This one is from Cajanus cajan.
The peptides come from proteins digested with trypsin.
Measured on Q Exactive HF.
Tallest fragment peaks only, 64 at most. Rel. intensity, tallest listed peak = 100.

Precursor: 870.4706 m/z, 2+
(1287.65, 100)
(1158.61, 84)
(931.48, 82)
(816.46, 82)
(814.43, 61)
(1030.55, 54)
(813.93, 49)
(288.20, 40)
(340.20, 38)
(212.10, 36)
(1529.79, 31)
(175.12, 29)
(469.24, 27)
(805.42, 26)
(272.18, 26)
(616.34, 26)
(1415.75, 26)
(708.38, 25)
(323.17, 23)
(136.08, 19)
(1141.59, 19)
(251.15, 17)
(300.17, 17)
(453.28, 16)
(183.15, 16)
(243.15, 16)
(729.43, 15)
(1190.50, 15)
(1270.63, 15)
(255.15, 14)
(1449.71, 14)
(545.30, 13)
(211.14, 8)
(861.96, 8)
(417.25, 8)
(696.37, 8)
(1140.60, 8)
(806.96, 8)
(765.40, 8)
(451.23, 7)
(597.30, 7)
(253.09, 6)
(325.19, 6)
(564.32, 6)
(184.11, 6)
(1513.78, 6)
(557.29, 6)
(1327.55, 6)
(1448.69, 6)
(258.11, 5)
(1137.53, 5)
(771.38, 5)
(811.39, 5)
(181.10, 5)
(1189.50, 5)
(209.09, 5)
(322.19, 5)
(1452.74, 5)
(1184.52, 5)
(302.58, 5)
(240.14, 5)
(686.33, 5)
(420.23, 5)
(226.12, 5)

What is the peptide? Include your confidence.
IPNKEQVDSLAQELR [0.99]

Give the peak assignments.
y1 (175.12) | y2 (288.20) | y3 (417.25) | y4 (545.30) | y5 (616.34) | y6 (729.43) | y7 (816.46) | y8 (931.48) | y9 (1030.55) | y10 (1158.61) | y11 (1287.65) | y12 (1415.75) | y12 2+ (708.38) | y13 (1529.79) | y13 2+ (765.40) | y14 2+ (813.93) | b2 (211.14) | b3 (325.19) | b4 (453.28) | b13 (1452.74) | y10-H2O (1140.60) | y10-NH3 (1141.59) | y11-NH3 (1270.63) | y14-NH3 2+ (805.42) | b5-H2O (564.32) | a2 (183.15) | parent-NH3 2+ (861.96) | int PN-CO (184.11) | int PN (212.10) | int NK (243.15) | int EQ (258.11) | int PNK (340.20) | int PNKE (469.24) | int PNKEQ (597.30) | int PNKEQV (696.37) | y14 2+ isotope (814.43)

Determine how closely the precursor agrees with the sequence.
The calculated m/z is 870.4680, so the error is +3.0 ppm.

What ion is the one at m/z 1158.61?
Ion: y10. m/z: 1158.61. Corresponds to the last 10 residues (QVDSLAQELR), charge 1+.

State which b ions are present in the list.
b2, b3, b4 and b13.